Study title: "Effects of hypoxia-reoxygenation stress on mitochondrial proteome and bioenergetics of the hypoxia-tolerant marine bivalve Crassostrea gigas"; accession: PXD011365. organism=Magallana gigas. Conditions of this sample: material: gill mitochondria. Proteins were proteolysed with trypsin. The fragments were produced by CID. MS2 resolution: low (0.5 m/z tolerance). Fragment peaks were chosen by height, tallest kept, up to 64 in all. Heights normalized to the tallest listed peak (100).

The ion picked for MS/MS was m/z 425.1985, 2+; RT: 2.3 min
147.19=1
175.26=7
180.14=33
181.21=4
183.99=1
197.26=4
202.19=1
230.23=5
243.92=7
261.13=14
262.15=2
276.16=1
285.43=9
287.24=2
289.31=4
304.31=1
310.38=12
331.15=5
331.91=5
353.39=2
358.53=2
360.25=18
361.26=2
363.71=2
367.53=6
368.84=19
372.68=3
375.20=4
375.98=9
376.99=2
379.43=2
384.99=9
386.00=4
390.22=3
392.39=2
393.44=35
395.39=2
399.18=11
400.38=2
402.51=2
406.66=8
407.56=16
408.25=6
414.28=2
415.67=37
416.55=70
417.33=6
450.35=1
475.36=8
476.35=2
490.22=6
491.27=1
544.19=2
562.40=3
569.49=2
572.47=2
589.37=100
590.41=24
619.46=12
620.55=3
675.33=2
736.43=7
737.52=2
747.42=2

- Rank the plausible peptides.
  1. LM(ox)NDANR (99%)

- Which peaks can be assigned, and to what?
  175.26	y1 +R
289.31	y2 +N
360.25	y3 +A
475.36	y4 +D
589.37	y5 +N
736.43	y6 +M(ox)
368.84	y6 2+
261.13	b2 +LM(ox)
375.20	b3 +N
490.22	b4 +D
416.55	prec-H2O 2+
361.26	y3 M+1
476.35	y4 M+1
491.27	b4 M+1
590.41	y5 M+1
737.52	y6 M+1

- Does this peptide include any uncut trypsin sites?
  None were missed.

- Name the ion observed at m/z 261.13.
  m/z 261.13 is labelled b2, which refers to the first 2 residues (LM), charge 1+.

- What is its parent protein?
  Uncharacterized protein (A0A8W8M9W7), residues 55 to 61; number of other genes with the same peptide: 1.

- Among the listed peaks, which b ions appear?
  b2, b3 and b4.